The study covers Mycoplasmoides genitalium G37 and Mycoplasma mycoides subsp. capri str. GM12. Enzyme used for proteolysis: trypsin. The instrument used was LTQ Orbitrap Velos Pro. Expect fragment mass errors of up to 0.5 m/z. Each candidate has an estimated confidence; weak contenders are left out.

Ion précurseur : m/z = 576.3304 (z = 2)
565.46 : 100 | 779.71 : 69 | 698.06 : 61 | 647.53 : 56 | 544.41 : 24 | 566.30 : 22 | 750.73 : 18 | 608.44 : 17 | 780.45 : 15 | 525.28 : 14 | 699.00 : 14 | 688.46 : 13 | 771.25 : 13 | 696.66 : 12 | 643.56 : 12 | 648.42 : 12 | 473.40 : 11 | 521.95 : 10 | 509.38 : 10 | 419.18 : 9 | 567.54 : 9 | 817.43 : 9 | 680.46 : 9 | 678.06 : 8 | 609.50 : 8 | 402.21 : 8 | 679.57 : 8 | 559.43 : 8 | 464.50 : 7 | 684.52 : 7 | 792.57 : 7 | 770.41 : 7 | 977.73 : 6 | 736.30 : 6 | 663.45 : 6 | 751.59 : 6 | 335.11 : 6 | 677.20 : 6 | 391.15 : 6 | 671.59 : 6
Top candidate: (pyro)-QLVGQVAANIR (firm, 99%)
Modified residues: cyclisation to pyroglutamate on the N-terminus
Theoretical neutral mass: 1150.6459 Da
Mass error: +0.3 ppm
Bonds covered: 6 of 10
Source protein: Large ribosomal subunit protein uL6 (rplF, Q6MSP0)
Protein positions: 140-150
Fragment assignments: 402.21 -> y3, 464.50 -> y9²⁺, 473.40 -> y4, 509.38 -> b5, 544.41 -> y5, 608.44 -> b6, 609.50 -> b6 13C, 643.56 -> y6, 679.57 -> b7, 977.73 -> b10